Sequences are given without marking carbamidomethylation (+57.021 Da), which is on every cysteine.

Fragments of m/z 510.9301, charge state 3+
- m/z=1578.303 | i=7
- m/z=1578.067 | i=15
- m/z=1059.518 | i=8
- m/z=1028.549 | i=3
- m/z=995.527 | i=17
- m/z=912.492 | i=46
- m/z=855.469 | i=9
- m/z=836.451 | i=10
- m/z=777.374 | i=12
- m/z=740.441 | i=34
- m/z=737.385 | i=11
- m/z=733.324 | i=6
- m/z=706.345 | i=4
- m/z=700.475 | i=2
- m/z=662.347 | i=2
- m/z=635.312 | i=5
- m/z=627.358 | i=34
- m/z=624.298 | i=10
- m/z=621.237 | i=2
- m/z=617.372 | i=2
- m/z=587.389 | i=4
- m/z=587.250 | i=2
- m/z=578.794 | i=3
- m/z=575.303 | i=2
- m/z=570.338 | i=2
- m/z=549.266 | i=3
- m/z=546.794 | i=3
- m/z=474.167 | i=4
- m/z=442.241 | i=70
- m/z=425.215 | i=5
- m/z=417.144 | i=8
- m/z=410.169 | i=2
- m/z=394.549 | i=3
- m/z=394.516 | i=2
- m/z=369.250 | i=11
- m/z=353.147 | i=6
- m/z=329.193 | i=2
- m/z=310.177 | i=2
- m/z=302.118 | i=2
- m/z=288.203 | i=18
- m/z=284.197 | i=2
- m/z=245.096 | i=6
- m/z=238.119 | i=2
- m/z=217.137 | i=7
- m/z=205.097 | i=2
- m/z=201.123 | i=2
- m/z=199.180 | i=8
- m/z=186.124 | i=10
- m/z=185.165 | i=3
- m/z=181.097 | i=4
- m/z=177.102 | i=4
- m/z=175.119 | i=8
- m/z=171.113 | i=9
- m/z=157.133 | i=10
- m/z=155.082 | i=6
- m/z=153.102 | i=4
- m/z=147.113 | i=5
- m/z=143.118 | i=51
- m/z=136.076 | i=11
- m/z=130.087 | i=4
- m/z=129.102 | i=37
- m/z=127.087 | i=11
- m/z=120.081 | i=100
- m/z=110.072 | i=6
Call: GLFGPM(ox)GDIGKP(ox)GPR
Est. probability: 85%
Other contenders: GLFGP(ox)MGDIGKP(ox)GPR, 5%
Same sequence; the site is what is uncertain.
Chemical formula: C67H107N19O20S
Calculated mass: 1529.7660 Da
Explained intensity: 66%
Bond coverage: 12 of 14
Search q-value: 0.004
Neutral mass: 1529.768 Da
Residues whose order the peaks leave open: F3-G4, G13-P14
Fragment annotation under the best match: 175.119 = y1; 329.193 = y3; 442.241 = y4; 570.338 = y5; 627.358 = y6; 740.441 = y7; 855.469 = y8; 912.492 = y9; 1059.518 = y10; 578.794 = y11(2+); 737.385 = y14(2+); 171.113 = b2; 425.215 = y4-17; 995.527 = y10-64; 546.794 = y11-64(2+); 153.102 = b2-18; 143.118 = a2; 127.087 = internal GP-28; 155.082 = internal GP; 177.102 = internal FG-28; 186.124 = internal GK; 205.097 = internal FG; 245.096 = internal PM(ox); 302.118 = internal GPM(ox); 417.144 = internal PM(ox)GD; 587.250 = internal PM(ox)GDIG; 120.081 = F immonium

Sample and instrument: Origin (species): Schistosoma mansoni. Experimental condition: material: esophageal fragment; time: adult, 45 days after mouse infection. The digestion used trypsin.